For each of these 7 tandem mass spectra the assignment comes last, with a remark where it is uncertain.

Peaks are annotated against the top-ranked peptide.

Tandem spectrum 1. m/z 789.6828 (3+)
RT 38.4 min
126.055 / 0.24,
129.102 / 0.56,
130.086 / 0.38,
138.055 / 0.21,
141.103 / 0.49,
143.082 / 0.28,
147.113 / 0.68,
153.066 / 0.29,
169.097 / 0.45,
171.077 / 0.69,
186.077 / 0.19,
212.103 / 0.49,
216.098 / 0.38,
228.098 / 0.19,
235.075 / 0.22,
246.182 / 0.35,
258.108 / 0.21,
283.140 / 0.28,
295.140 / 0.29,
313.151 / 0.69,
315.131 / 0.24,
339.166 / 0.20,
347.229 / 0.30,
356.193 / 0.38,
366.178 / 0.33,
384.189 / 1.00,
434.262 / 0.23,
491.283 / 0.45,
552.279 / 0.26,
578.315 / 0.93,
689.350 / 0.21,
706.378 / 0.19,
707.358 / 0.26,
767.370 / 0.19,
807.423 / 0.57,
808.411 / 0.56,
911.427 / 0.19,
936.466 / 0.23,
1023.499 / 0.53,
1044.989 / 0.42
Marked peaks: 129.102 -> y1-H2O; 130.086 -> y1-NH3; 141.103 -> a2; 147.113 -> y1; 169.097 -> b2; 212.103 -> int PN; 216.098 -> int NT; 235.075 -> int SM[Oxidation]; 246.182 -> y2; 283.140 -> b3; 295.140 -> int PNT-H2O; 313.151 -> int PNT; 347.229 -> y3; 356.193 -> a4; 366.178 -> b4-H2O; 384.189 -> b4; 434.262 -> y4; 491.283 -> y5; 552.279 -> b6; 578.315 -> y6; 689.350 -> y7-NH3; 706.378 -> y7; 767.370 -> b9; 807.423 -> y8; 936.466 -> y9; 1023.499 -> y10
Putative peptide: APNTPASGANGDGSM[Oxidation]SQ[Deamidated]TQSGSTVK (prob. 0.70); else APNTPASGANGDGSM[Oxidation]SQTQ[Deamidated]SGSTVK (prob. 0.30)
The fragments leave the site open.

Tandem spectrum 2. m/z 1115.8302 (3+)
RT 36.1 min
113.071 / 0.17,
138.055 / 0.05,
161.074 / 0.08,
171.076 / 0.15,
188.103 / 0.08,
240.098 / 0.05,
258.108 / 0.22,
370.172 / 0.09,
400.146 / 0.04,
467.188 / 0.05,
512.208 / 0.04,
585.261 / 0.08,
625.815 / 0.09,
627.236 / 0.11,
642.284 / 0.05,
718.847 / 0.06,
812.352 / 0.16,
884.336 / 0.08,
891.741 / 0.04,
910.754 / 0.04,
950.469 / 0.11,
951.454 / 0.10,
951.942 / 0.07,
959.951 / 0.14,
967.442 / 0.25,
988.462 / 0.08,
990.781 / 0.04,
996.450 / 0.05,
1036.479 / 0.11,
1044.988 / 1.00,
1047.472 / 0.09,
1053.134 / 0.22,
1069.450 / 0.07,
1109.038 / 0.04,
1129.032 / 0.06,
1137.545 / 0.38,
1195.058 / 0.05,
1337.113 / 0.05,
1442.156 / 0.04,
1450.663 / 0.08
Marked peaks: 161.074 -> a2; 171.076 -> int P[Oxidation]G; 240.098 -> int P[Oxidation]GS-H2O; 258.108 -> int P[Oxidation]GS; 370.172 -> int PGSQ; 400.146 -> int P[Oxidation]GND; 512.208 -> int P[Oxidation]GGP[Oxidation]GN; 585.261 -> int P[Oxidation]GNDGK; 625.815 -> y13²⁺; 718.847 -> y15²⁺; 950.469 -> y10; 959.951 -> y20²⁺; 988.462 -> y21²⁺; 1036.479 -> y22-NH3²⁺; 1044.988 -> y22²⁺; 1109.038 -> y23²⁺; 1129.032 -> y24-NH3²⁺; 1137.545 -> y24²⁺; 1195.058 -> y25²⁺; 1337.113 -> y28²⁺; 1442.156 -> y31-NH3²⁺; 1450.663 -> y31²⁺
Putative peptide: GMP[Oxidation]GSP[Oxidation]GGP[Oxidation]GNDGKP[Oxidation]GP[Oxidation]PGSQGESGRP[Oxidation]GPP[Oxidation]GPSGPR (prob. 0.20); else GM[Oxidation]PGSP[Oxidation]GGP[Oxidation]GNDGKP[Oxidation]GPP[Oxidation]GSQGESGRP[Oxidation]GPP[Oxidation]GPSGPR (prob. 0.15)
The fragments leave the site open.

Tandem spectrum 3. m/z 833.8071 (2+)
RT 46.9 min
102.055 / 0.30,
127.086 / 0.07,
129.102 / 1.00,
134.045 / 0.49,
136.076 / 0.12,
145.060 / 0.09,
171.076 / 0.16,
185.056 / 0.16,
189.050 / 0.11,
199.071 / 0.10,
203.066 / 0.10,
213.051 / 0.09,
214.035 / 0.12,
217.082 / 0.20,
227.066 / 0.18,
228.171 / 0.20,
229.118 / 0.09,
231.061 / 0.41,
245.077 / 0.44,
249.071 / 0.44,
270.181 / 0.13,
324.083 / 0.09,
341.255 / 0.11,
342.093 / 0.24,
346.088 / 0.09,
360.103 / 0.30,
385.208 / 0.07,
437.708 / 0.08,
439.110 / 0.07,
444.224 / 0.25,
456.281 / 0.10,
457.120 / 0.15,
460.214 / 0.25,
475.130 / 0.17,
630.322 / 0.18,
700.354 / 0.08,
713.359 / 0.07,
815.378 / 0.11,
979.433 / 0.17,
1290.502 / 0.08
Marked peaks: 102.055 -> imm E; 134.045 -> y1; 228.171 -> b2; 231.061 -> y2-H2O; 249.071 -> y2; 341.255 -> b3; 346.088 -> int DDD; 360.103 -> y3-H2O; 456.281 -> b4; 475.130 -> y4-H2O; 700.354 -> b6; 815.378 -> b7
Putative peptide: VKLDEDDEDDDEDD (prob. 0.99)
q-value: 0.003

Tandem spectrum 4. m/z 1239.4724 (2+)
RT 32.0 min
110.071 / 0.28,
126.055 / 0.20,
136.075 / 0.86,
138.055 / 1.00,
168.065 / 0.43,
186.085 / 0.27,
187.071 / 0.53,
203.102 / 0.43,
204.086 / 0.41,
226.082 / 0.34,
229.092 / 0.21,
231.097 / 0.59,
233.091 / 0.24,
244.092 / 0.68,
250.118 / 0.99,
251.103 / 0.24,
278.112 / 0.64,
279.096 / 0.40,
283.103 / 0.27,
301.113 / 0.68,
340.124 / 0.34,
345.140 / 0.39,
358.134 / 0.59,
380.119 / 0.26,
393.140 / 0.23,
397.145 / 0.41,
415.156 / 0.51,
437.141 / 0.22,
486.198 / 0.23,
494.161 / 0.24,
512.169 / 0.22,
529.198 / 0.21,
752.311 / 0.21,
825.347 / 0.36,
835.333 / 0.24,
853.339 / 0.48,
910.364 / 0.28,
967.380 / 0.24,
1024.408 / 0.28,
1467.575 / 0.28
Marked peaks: 110.071 -> imm H; 136.075 -> imm Y; 186.085 -> int AGG; 203.102 -> a2; 229.092 -> int GGGG; 231.097 -> b2; 244.092 -> int AGD; 301.113 -> int GDQ; 345.140 -> b3; 358.134 -> int NAGD; 393.140 -> int NYD; 825.347 -> a8; 835.333 -> b8-H2O; 853.339 -> b8; 910.364 -> b9; 967.380 -> b10; 1024.408 -> b11; 1467.575 -> b18
Putative peptide: TENAGDQHGGGGGGGSGAAGGGGGENYDD (prob. 0.90)
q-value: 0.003

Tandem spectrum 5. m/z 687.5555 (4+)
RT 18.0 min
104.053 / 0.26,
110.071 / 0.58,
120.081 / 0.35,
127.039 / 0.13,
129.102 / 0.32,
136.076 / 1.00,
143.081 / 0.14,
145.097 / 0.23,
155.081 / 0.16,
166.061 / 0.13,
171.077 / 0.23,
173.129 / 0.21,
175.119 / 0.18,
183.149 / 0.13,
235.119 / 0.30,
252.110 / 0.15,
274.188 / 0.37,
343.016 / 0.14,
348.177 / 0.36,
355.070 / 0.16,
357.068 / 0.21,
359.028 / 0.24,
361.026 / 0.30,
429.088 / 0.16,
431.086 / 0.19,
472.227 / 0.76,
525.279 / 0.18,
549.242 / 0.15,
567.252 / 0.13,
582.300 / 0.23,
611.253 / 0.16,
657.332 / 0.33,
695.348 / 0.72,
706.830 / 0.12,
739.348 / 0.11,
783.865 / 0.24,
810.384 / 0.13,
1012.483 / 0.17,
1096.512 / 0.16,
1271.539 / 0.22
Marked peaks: 175.119 -> y1; 274.188 -> y2; 657.332 -> y6; 1271.539 -> y11
Putative peptide: GTGSRGGSGGSGGSGGGNKPEC[Carbamidomethyl]NNPGNDVR picked at isotope +1 (prob. 0.60)

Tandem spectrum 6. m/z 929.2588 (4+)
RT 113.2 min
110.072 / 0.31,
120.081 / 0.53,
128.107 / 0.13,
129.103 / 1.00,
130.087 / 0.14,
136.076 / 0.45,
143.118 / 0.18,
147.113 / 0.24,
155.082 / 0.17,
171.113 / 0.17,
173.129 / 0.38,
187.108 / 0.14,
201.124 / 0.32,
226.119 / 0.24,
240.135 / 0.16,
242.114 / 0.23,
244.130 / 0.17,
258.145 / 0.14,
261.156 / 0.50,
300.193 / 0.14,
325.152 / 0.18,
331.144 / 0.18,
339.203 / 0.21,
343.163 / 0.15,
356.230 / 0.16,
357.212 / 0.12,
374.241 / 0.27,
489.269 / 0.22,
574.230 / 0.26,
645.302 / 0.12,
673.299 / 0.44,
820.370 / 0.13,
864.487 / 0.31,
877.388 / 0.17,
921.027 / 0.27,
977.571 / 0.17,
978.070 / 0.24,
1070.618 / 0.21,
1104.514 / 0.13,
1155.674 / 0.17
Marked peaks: 120.081 -> imm F; 129.103 -> y1-H2O; 130.087 -> y1-NH3; 143.118 -> int AV-CO; 147.113 -> y1; 155.082 -> int PG; 171.113 -> int AV; 173.129 -> a2; 187.108 -> int SV; 201.124 -> b2; 240.135 -> int GLS-H2O; 242.114 -> int PGS; 244.130 -> y2-NH3; 258.145 -> int GLS; 261.156 -> y2; 300.193 -> int LSV; 331.144 -> int C[Carbamidomethyl]AV; 343.163 -> int DIN; 356.230 -> y3-H2O; 357.212 -> y3-NH3; 374.241 -> y3; 489.269 -> y4; 574.230 -> int PGSTC[Carbamidomethyl]A; 864.487 -> y17²⁺; 921.027 -> y18²⁺; 977.571 -> y19²⁺; 978.070 -> y19²⁺+i; 1070.618 -> y21²⁺; 1155.674 -> y23²⁺
Putative peptide: VTPGSTC[Carbamidomethyl]AVFGLGGVGLSVIIGC[Carbamidomethyl]KAAGAARIIAVDINK picked at isotope +1 (prob. 0.90)
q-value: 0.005

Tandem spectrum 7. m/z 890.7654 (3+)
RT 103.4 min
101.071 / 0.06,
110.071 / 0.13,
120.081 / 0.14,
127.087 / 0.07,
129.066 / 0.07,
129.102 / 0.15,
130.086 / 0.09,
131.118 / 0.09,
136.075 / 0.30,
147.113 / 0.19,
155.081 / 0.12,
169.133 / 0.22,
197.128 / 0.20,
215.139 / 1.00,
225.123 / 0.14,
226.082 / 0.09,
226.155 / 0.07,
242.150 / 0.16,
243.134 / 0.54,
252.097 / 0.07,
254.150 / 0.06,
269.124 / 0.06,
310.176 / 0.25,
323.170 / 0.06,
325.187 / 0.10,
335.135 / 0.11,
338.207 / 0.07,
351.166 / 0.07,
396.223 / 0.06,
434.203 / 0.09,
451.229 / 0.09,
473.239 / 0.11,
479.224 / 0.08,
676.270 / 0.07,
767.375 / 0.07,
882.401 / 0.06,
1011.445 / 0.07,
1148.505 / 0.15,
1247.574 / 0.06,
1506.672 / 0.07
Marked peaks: 101.071 -> imm Q; 110.071 -> imm H; 120.081 -> imm F; 127.087 -> int GP-CO; 129.102 -> y1-H2O; 130.086 -> y1-NH3; 136.075 -> imm Y; 147.113 -> y1; 155.081 -> int GP; 169.133 -> int PV-CO; 197.128 -> int PV; 215.139 -> a2; 225.123 -> b2-H2O; 242.150 -> int IQ; 243.134 -> b2; 254.150 -> int GPV; 310.176 -> y2; 325.187 -> int PVQ; 338.207 -> b3-H2O; 396.223 -> int PVQA; 473.239 -> y3; 767.375 -> y5; 882.401 -> y6; 1011.445 -> y7; 1148.505 -> y8; 1247.574 -> y9; 1506.672 -> y11
Putative peptide: EIIQN[Deamidated]GPVQAIMQVHEDFFYYK (prob. 0.85)

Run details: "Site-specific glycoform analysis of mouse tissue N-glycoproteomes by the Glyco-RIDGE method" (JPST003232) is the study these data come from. The material is from Mus musculus. The study maps site-specific N-glycoforms across six mouse tissues (kidney, liver, pancreas, spleen, stomach, testis) to compare glycan heterogeneity between tissues. It uses an MS1-based glycopeptide detection method (Glyco-RIDGE). Glycopeptides were desialylated and some were fractionated on reversed-phase (ODS) before LC-MS. The protein sample was treated with trypsin for digestion. Acquired on LTQ Orbitrap Velos.